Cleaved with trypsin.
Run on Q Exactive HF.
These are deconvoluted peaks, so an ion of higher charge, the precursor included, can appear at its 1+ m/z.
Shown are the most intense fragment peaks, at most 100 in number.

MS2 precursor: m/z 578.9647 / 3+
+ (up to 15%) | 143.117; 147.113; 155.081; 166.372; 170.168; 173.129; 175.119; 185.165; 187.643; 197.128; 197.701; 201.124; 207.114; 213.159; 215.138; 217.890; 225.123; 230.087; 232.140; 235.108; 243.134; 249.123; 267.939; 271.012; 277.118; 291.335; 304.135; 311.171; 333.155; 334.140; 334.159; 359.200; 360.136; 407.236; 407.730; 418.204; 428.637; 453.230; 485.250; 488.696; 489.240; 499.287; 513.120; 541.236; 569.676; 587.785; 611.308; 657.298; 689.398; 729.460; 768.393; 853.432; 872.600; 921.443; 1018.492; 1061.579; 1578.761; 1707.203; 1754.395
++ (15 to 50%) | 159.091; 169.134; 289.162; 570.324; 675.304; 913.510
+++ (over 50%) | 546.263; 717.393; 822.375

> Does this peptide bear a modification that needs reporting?
No modifications to list.

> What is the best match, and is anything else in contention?
KIEQAFPVFEGAEGGR
Est. probability: 0.99

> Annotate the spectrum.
[(169.13, "int(PV-CO)"), (175.12, "y1"), (197.13, "int(PV)"), (215.14, "int(IE-CO)"), (225.12, "int(IE-H2O)"), (232.14, "y2"), (243.13, "int(IE)"), (249.12, "int(FE-CO)"), (277.12, "int(FE)"), (289.16, "y3"), (334.14, "int(FEG)"), (359.20, "b6++"), (407.73, "b7++"), (418.20, "y4"), (489.24, "y5"), (499.29, "b4"), (546.26, "y6"), (570.32, "b5"), (657.30, "y7-H2O"), (675.30, "y7"), (689.40, "a6"), (717.39, "b6"), (822.38, "y8"), (913.51, "b8"), (921.44, "y9"), (1018.49, "y10")]